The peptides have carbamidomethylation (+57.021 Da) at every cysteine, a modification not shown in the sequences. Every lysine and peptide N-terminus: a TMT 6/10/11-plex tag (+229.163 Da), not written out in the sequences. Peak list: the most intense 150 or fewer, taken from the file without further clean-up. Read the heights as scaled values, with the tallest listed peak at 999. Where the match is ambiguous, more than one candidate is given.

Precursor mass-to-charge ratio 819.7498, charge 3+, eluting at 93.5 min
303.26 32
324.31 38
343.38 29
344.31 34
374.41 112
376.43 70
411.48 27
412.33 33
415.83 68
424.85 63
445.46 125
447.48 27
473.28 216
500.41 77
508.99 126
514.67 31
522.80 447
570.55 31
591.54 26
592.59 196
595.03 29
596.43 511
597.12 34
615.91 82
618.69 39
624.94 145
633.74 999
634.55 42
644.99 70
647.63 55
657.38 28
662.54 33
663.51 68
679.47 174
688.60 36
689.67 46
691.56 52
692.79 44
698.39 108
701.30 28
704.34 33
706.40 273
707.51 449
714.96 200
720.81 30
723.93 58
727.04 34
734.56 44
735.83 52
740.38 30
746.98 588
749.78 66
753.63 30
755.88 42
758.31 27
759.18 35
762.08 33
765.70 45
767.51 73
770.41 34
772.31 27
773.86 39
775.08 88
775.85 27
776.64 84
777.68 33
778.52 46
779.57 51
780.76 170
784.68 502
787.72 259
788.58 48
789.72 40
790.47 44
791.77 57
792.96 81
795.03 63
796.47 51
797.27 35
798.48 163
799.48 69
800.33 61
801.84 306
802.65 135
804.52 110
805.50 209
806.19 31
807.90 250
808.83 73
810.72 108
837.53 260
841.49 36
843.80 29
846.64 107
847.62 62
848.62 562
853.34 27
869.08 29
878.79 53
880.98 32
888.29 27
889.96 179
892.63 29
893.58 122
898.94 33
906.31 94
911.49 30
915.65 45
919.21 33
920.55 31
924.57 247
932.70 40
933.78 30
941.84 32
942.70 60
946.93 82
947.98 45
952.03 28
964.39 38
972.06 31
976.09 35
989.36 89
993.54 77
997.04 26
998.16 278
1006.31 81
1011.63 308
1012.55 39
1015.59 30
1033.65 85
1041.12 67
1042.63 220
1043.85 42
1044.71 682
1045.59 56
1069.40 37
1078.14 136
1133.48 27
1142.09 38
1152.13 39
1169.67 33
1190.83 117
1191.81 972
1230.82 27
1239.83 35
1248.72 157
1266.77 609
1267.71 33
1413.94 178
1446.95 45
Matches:
#1 AFAQSNPVFPSASSGTSFAAQR	confident
Modified residues: only the fixed ones
Formula: C106[13C]4H166N29[15N]O34
Precursor mass error: -0.5 ppm
Explained intensity: 48%
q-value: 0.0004
Protein: RNA-binding protein 20 (Rbm20, Q3UQS8)
Residues: 494-515
Precursor neutral mass: 2456.228 Da
Order not shown by the fragments: A1-Q4, P7-V8, S11-A12, G15-T16, Q21-R22
Annotation:
303.26  y2
374.41  y3
445.46  y4
592.59  y5
596.43  b9++
624.94  y13-H2O++
633.74  y13++
679.47  y6
707.51  y14++
734.56  b5
805.50  y16++
837.53  y8
848.62  b6
889.96  b16++
906.31  y18++
924.57  y9
998.16  b18-H2O++
1011.63  y10
1012.55  y10 isotope
1033.65  b19-H2O++
1042.63  b19++
1044.71  b8
1045.59  b8 isotope
1078.14  b20++
1169.67  y12
1191.81  b9
1248.72  y13-H2O
1266.77  y13
1267.71  y13 isotope
1413.94  y14
1446.95  b12

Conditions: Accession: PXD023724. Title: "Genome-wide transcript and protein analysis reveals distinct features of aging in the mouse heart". Sample organism: Mus musculus. Experimental condition: strain: Diversity Outbred; material: heart; mixed in run: 10 mice of ages 6, 12 and 18 months, both sexes. Proteolysis was carried out with trypsin. Run on Orbitrap Fusion, fragmented with CID. MS2 resolution: low (0.5 m/z tolerance).